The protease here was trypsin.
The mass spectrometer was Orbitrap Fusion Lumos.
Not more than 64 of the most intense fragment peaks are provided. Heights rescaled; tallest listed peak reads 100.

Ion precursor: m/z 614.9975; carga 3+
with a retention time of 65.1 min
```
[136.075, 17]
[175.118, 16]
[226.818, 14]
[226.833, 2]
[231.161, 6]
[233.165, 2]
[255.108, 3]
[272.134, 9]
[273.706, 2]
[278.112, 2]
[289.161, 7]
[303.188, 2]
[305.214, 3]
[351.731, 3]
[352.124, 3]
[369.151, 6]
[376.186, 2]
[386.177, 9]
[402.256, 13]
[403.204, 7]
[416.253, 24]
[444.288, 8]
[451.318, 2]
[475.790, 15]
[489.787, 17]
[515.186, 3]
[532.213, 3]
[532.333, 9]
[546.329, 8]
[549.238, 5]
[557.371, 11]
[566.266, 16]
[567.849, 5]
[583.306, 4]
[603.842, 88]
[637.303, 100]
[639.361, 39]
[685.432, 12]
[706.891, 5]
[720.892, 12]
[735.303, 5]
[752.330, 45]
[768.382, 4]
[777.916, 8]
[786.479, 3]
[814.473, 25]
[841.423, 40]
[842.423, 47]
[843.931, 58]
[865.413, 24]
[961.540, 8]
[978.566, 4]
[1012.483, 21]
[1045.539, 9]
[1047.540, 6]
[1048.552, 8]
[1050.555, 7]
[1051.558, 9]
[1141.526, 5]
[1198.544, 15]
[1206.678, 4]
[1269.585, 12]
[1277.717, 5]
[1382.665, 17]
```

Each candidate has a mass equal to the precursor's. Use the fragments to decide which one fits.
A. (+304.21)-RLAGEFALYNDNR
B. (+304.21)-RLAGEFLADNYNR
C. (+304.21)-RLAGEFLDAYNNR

Answer: C, (+304.21)-RLAGEFLDAYNNR. Series b and y, matched ions: 14 for A, 19 for B and 24 for C.

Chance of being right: 0.99
Fragment assignments:
y(5) 637.30
b(8)++ 603.84
y(6) 752.33
b(9)++ 639.36
b(5)-NH3 814.47
y(7) 865.41
b(5)++ 416.25
y(8) 1012.48
imm Y 136.08
y(12) 1382.67
b(6)++ 489.79
y(1) 175.12
y(4) 566.27
y(10) 1198.54
b(10)++ 720.89
y(11) 1269.59
b(4)-NH3 685.43
b(2)-NH3 557.37
y(2)-NH3 272.13
y(3)-NH3 386.18
b(7)++ 546.33
b(6)-NH3 961.54
b(11)++ 777.92
y(3) 403.20
y(2) 289.16
b(1)++ 231.16
y(6)-NH3 735.30
y(9) 1141.53
y(4)-NH3 549.24
b(9) 1277.72
b(6) 978.57
b(8) 1206.68
cleaved tag 305.21
b(4)++ 351.73
internal-FLD 376.19
internal-YN 278.11